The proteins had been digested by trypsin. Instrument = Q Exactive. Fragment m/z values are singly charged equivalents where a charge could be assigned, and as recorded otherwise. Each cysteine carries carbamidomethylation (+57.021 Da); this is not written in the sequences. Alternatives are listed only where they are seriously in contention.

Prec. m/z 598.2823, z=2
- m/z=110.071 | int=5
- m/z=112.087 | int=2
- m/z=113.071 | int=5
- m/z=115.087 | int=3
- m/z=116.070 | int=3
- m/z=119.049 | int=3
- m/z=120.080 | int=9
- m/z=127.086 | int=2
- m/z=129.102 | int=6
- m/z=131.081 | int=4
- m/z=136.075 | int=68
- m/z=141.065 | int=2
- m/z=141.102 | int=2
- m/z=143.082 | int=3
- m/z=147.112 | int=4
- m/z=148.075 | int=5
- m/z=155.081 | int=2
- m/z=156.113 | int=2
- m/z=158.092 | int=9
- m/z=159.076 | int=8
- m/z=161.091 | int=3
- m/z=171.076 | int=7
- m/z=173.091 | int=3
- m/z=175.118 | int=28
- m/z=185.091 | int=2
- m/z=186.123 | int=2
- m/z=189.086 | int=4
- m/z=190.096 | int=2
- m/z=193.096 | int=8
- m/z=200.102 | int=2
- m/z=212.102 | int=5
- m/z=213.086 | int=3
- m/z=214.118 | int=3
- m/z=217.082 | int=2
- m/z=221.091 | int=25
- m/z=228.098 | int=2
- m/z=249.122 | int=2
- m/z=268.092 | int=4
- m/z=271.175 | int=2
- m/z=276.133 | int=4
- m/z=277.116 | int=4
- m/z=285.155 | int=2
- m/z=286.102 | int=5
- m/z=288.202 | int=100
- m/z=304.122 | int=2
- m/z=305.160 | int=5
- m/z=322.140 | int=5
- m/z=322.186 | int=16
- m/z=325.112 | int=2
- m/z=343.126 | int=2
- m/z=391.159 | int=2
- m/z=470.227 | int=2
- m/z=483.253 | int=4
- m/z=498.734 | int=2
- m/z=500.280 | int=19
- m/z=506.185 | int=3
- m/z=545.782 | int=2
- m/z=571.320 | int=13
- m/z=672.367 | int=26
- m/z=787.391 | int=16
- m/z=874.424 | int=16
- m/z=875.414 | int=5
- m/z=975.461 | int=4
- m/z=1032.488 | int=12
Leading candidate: YGTSDTAPDIR
Probability: 99%
Modifications: none
Chemical formula: C50H78N14O20
Error: -1.4 ppm
Intensity explained: 76%
Bonds covered: 9 of 10
Precursor neutral mass: 1194.550 Da
Annotated peaks: immonium R-NH3 (112.087); int. GT-CO (131.081); immonium Y (136.075); int. GT-H2O (141.065); int. TA-H2O (155.081); y1-NH3+ (158.092); int. GT (159.076); int. TS-CO (161.091); int. TS-H2O (171.076); int. TA (173.091); y1+ (175.118); int. PD-CO (185.091); int. TS (189.086); a2+ (193.096); int. PD (213.086); int. DT (217.082); b2+ (221.091); y2-NH3+ (271.175); y2+ (288.202); b3+ (322.140); b4-H2O+ (391.159); y4-NH3+ (483.253); y4+ (500.280); b5-H2O+ (506.185); y5+ (571.320); y6+ (672.367); y7+ (787.391); y8+ (874.424); y9+ (975.461); y10+ (1032.488)